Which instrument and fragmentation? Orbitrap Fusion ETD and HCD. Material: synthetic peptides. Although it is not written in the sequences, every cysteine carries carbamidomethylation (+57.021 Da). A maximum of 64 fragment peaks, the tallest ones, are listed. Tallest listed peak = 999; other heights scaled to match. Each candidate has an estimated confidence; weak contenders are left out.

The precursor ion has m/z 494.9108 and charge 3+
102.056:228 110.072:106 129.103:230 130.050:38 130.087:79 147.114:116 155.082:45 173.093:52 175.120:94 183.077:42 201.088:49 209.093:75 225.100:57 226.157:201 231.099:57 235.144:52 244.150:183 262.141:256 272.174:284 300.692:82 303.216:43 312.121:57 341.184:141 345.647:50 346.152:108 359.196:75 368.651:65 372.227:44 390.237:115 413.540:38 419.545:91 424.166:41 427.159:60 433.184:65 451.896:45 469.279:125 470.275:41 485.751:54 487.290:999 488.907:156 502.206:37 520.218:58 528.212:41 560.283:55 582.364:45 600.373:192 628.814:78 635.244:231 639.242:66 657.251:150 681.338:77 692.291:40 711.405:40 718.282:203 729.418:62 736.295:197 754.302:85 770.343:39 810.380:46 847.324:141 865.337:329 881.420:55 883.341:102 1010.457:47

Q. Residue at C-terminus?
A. Lysine [K].

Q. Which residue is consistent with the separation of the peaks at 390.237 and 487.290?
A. Observed 97.053, residue mass 97.053, matched to proline (P).

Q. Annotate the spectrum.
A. 147.11: y1+ +K | 262.14: y2+ +D | 390.24: y3+ +K | 487.29: y4+ +P | 244.15: y4++ | 600.37: y5+ +L | 300.69: y5++ | 729.42: y6+ +E | 560.28: y10++ | 628.81: y11++ +H | 419.55: y11+++ | 451.90: y12+++ +P | 754.30: b7+ | 883.34: b8+ +E | 129.10: y1-H2O+ | 130.09: y1-NH3+ | 372.23: y3-H2O+ | 469.28: y4-H2O+ | 235.14: y4-H2O++ | 582.36: y5-H2O+ | 711.41: y6-H2O+ | 209.09: b2-H2O+ | 346.15: b3-H2O+ | 433.18: b4-H2O+ | 520.22: b5-H2O+ | 635.24: b6-H2O+ | 736.30: b7-H2O+ | 368.65: b7-H2O++ | 865.34: b8-H2O+ | 102.06: a1+ | 488.91: precursor-H2O+++ | 225.10: int. HS | 226.16: int. PK | 231.10: int. TE | 341.18: int. PKD | 427.16: int. HSSD | 110.07: imm H | 470.28: y4-H2O+ isotope

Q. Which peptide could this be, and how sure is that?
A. EPHSSDTELPKDK [high, 99%]